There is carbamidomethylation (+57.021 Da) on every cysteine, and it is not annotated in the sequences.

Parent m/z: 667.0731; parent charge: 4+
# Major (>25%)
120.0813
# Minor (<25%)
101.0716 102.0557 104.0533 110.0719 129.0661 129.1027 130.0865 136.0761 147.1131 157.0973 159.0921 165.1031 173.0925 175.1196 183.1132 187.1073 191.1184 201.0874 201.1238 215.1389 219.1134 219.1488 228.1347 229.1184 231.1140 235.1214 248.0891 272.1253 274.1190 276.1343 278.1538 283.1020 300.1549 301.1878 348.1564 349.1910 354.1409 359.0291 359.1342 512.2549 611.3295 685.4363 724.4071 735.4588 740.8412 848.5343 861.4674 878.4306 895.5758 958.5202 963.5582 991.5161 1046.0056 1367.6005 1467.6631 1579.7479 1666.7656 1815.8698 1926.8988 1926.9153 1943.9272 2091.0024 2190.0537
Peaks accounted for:
101.0716,a2
102.0557,imm. E
104.0533,imm. M
110.0719,imm. H
120.0813,imm. F
129.0661,b2
129.1027,y1-H2O
130.0865,y1-NH3
136.0761,imm. Y
147.1131,y1
159.0921,imm. W
173.0925,internal AE-CO
191.1184,internal AF-CO
201.0874,internal AE
201.1238,internal EV-CO
219.1134,internal AF
229.1184,internal EV
235.1214,internal PH
276.1343,b3
278.1538,y2
300.1549,internal AEV
348.1564,internal FAE
349.1910,y3
512.2549,y4
611.3295,y5
724.4071,y6
861.4674,y7
958.5202,y8
1046.0056,y16++
1815.8698,y14
1926.8988,y15-NH3
1943.9272,y15
2091.0024,y16
2190.0537,y17
First choice: GAFAEVFQCWRPEEPHIVYAMK, 99%
Molecular formula: C123H177N31O32S2 | Mass error: +0.6 ppm | Bonds covered: 14 of 21 | Source protein: non-specific serine/threonine protein kinase (Tb10.70.2260, Q38BA7) | Species: Trypanosoma brucei | Measured neutral mass: 2664.263 Da | Order taken from the database: G1-A2, A4-E5, C9-E14

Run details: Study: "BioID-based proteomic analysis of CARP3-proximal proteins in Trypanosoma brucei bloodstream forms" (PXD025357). The sample under study is from Trypanosoma brucei. The sample: material: cells; time: bloodstream form. Digestion: trypsin. MS used: Q Exactive. Peaks come from MaxQuant's processed lists, in which most multiply charged fragments are given as 1+.